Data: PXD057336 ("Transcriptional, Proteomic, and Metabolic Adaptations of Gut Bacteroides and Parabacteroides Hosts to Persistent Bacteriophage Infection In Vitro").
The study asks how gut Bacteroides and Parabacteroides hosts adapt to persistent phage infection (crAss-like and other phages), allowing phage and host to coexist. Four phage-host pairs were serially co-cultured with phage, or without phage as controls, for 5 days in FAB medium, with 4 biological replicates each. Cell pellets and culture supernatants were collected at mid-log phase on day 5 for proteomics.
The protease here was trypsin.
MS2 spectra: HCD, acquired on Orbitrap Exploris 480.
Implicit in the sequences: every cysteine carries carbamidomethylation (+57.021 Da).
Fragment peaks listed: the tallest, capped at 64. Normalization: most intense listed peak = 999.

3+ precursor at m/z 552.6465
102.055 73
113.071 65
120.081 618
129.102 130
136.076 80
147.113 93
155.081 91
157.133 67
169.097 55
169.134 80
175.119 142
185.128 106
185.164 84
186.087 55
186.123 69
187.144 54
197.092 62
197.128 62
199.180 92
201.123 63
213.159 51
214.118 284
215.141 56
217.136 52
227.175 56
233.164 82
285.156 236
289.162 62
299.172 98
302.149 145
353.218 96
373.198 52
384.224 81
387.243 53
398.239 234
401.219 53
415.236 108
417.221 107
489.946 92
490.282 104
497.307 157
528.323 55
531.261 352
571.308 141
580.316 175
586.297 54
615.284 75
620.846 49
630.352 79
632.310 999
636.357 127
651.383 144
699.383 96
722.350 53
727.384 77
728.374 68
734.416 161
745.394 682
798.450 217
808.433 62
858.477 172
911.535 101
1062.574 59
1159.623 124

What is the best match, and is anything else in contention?
VNAIVPGFLLTNQNR
Est. probability: 0.99

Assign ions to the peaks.
120.081 (imm F), 155.081 (int. PG), 157.133 (int. AI-CO), 169.134 (int. VP-CO), 175.119 (y1), 185.128 (int. AI), 185.164 (int. IV-CO), 186.087 (int. NA), 186.123 (a2), 187.144 (int. LT-CO), 197.092 (b2-NH3), 197.128 (int. VP), 199.180 (int. LL-CO), 213.159 (int. IV), 214.118 (b2), 215.141 (int. LT), 227.175 (int. LL), 285.156 (b3), 289.162 (y2), 299.172 (int. NAI), 302.149 (int. PGF), 373.198 (y6 2+), 398.239 (b4), 401.219 (int. VPGF), 415.236 (int. PGFL), 417.221 (y3), 497.307 (b5), 531.261 (y4), 571.308 (y10-H2O 2+), 580.316 (y10 2+), 615.284 (y5-NH3), 620.846 (y11-H2O 2+), 632.310 (y5), 651.383 (b7), 727.384 (y6-H2O), 728.374 (y6-NH3), 745.394 (y6), 798.450 (b8), 858.477 (y7), 911.535 (b9), 1062.574 (y9), 1159.623 (y10)